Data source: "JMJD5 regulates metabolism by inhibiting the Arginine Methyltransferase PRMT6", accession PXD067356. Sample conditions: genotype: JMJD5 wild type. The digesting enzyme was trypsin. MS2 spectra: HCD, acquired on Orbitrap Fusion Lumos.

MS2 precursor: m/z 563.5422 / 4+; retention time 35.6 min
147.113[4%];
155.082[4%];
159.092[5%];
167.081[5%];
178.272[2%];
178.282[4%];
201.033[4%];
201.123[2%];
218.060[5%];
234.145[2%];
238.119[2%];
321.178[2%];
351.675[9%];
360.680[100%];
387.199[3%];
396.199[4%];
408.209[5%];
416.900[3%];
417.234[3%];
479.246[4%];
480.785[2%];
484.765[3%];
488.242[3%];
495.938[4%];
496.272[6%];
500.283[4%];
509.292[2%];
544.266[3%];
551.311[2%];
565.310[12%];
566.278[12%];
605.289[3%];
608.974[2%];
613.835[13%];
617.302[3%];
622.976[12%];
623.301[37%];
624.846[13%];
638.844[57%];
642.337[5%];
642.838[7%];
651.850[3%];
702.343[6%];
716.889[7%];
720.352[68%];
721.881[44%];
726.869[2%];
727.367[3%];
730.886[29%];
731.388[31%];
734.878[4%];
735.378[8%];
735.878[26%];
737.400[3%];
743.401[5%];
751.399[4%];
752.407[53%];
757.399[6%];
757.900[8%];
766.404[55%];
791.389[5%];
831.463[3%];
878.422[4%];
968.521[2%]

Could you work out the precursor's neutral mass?
Using (m/z − 1.00728) × 4, the mass is 2250.140 Da.

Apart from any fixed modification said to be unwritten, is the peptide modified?
No modification to report.

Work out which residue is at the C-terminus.
Lysine, symbol K.

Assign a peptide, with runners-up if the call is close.
RTEIISRSWFPSAPGSASSSK [0.99]

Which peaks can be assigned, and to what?
147.11 [y1]; 155.08 [internal PG]; 159.09 [imm. W]; 201.12 [internal IS]; 234.15 [y2]; 321.18 [y3]; 351.68 [y8-18(2+)]; 360.68 [y8(2+)]; 387.20 [b3]; 396.20 [y9(2+)]; 408.21 [y4]; 479.25 [y5]; 488.24 [y11(2+)]; 500.28 [b4]; 565.31 [b9(2+)]; 566.28 [y6]; 605.29 [y7-18]; 623.30 [y7]; 638.84 [b10(2+)]; 720.35 [y8]; 721.88 [b12-18(2+)]; 730.89 [b12(2+)]; 731.39 [b12(2+) isotope]; 757.40 [b13-18(2+)]; 757.90 [b13-18(2+) isotope]; 766.40 [b13(2+)]; 791.39 [y9]; 878.42 [y10]

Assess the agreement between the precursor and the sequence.
Taking 563.5421 as the calculated m/z, the error equals +0.2 ppm.

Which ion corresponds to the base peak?
The ion observed at m/z 360.680 is y8(2+). It represents the last 8 residues (PGSASSSK), charge 2+.

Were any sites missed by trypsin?
Number missed: 2, directly after R1 and R7.

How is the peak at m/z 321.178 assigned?
That's y3 at m/z 321.178, in other words the last 3 residues (SSK), charge 1+.